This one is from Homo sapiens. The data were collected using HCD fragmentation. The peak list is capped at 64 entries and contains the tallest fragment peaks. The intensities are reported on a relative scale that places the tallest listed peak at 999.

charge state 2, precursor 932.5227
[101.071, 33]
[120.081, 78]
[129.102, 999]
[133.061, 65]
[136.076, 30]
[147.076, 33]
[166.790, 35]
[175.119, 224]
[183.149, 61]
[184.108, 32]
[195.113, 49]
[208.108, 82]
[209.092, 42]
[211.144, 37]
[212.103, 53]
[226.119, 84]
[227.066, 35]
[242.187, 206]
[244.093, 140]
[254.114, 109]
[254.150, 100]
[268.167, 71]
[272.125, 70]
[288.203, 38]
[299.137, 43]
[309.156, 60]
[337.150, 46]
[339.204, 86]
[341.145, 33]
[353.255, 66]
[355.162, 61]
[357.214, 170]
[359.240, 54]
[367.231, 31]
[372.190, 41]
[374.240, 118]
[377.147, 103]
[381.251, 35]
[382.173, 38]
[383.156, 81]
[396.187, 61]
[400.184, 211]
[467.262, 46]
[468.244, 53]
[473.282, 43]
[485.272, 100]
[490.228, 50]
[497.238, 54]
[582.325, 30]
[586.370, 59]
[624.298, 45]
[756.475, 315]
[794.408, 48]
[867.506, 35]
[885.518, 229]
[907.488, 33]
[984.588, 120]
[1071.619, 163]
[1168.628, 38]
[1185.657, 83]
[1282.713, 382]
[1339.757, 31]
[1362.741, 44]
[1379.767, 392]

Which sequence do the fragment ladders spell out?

Precursor at m/z 932.5227 and 2+, hence neutral mass 1863.031 Da.

y ions, from the C-terminus, starting at water plus a proton (19.018):
y1 175.119: +156.101 = R
y2 288.203: +113.084 = L/I
y3 359.240: +71.037 = A
y4 473.282: +114.042 = N
y5 586.370: +113.088 = L/I
y7 756.475: +170.105 = possibly A + V, or G + L/I
y8 885.518: +129.043 = E
y9 984.588: +99.070 = V
y10 1071.619: +87.031 = S
y11 1185.657: +114.038 = N
y12 1282.713: +97.056 = P
y13 1379.767: +97.054 = P
MH+ exceeds the last y ion by 484.27, corresponding to a stretch of undetermined residues

From a start of one proton (1.007), the b ions read from the N-terminal end:
b2 242.187: +241.180 = possibly K + L/I
b3 357.214: +115.027 = D
b4 485.272: +128.058 = Q
b5 582.325: +97.053 = P

From these steps alone: {241.180}DQPPNSVE{170.105}LNALR. Any L could be I.

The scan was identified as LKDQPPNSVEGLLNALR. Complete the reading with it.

241.180: LK, 241.179 by calculation
170.105: GL, 170.106 by calculation
Total: 1863.021 Da calculated, 1863.031 Da from the precursor.

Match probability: 98%
Annotation: {"175.119": "y1", "288.203": "y2", "359.240": "y3", "473.282": "y4", "586.370": "y5", "756.475": "y7", "885.518": "y8", "984.588": "y9", "1071.619": "y10", "1185.657": "y11", "1282.713": "y12", "1379.767": "y13", "242.187": "b2", "357.214": "b3", "485.272": "b4", "582.325": "b5", "867.506": "y8-H2O", "1168.628": "y11-NH3", "1362.741": "y13-NH3", "339.204": "b3-H2O", "467.262": "b4-H2O", "468.244": "b4-NH3", "184.108": "int. PN-CO", "195.113": "int. PP", "212.103": "int. PN", "226.119": "int. QP", "244.093": "int. DQ", "299.137": "int. PNS", "309.156": "int. PPN", "341.145": "int. DQP", "372.190": "int. KDQ", "396.187": "int. PPNS", "624.298": "int. PPNSVE", "101.071": "imm(Q)"}